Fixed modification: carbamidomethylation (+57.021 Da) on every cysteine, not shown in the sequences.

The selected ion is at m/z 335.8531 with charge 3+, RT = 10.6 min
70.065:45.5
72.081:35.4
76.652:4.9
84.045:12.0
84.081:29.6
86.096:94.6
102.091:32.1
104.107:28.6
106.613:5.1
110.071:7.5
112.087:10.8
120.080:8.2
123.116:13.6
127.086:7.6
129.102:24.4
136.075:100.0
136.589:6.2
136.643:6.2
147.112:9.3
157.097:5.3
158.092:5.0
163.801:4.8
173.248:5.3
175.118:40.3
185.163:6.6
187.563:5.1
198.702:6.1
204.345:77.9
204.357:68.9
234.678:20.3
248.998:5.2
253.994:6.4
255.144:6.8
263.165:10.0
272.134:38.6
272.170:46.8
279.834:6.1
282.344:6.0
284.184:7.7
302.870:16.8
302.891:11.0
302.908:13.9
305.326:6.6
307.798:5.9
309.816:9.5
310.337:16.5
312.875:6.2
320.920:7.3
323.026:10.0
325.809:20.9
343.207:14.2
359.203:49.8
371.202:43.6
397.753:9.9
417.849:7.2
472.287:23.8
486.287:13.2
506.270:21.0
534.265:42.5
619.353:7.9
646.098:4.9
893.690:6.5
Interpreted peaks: 175.118: y1 +R, 272.170: y2 +P, 136.589: y2++, 359.203: y3 +S, 472.287: y4 +L, 272.134: b2 +RD, 371.202: b3 +V, 534.265: b4 +Y, 158.092: y1-NH3, 255.144: y2-NH3, 343.207: a3, 506.270: a4, 70.065: imm P, 72.081: imm V, 86.096: imm L/I, 112.087: imm R-NH3, 136.075: imm Y
Best match: RDVYLSPR, 99%
Molecular formula: C44H72N14O13
Share of listed intensity explained: 51%
Observed mass: 1004.537 Da
Residues the ladder does not order: R1-D2

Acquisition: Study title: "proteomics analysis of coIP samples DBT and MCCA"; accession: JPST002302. In terms of species, the sample is from Mus musculus. Conditions of this sample: genotype: wild type; treatment: anti-DBT antibody pull-down. The digesting enzyme was trypsin. Which instrument and fragmentation? Q Exactive and HCD.